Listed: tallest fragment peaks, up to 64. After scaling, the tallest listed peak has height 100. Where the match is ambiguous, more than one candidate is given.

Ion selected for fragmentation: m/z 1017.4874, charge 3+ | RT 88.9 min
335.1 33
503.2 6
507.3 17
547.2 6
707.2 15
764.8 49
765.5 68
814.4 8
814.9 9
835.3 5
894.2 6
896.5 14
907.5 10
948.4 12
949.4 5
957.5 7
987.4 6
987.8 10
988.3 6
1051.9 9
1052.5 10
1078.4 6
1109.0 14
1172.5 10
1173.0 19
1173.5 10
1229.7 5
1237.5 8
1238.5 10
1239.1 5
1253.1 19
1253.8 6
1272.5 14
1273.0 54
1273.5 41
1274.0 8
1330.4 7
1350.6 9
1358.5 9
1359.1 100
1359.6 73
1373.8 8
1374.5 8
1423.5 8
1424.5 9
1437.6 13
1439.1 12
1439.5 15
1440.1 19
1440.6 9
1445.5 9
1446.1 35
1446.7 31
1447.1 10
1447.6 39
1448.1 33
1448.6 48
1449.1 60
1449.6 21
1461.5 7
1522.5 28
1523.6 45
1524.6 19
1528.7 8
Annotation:
- 1359.1: b21++
- 1273.0: y21++
- 764.8: b12++
- 335.1: y2
- 1522.5: y11
- 1173.0: b18++
- 1253.1: b19++
- 507.3: b2
- 707.2: y5
- 1109.0: b17++
- 1439.1: b22++
- 948.4: y7
- 1173.5: a9
- 987.8: b15++
- 907.5: b14++
- 1051.9: b16++
- 814.9: b13++
- 1528.7: b12
- 1423.5: y10
- 1237.5: y9
- 1330.4: y22++
- 547.2: y4
- 503.2: b7++
- 835.3: y6
- 949.4: y7 M+1
Potential peptides:
  [TMTpro]-SDSSPARPVVIDVWC[Carbamidomethyl]ELQC[Carbamidomethyl]PDC[Carbamidomethyl]R: 99%
Chemical formula: C122[13C]7H205N35[15N]2O42S3
Calculated mass: 3049.4381 Da
Precursor error: +0.8 ppm
Share of listed intensity explained: 38%
Source protein: Protein-disulfide isomerase (KY5_1329, A0A291Q4B7)
Position in protein: 2-24
Precursor neutral mass: 3049.440 Da
Stretches of unproven order: S3-R7, P8-D12, P20-D21

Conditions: Sample organism: Streptomyces formicae. Sample details: material: whole-cell biomass; medium: SFM agar; time: 5 days growth. enzyme=trypsin. Run on Orbitrap Eclipse, fragmented with CID. Fragments were measured at unit resolution, so match them within 0.5 m/z.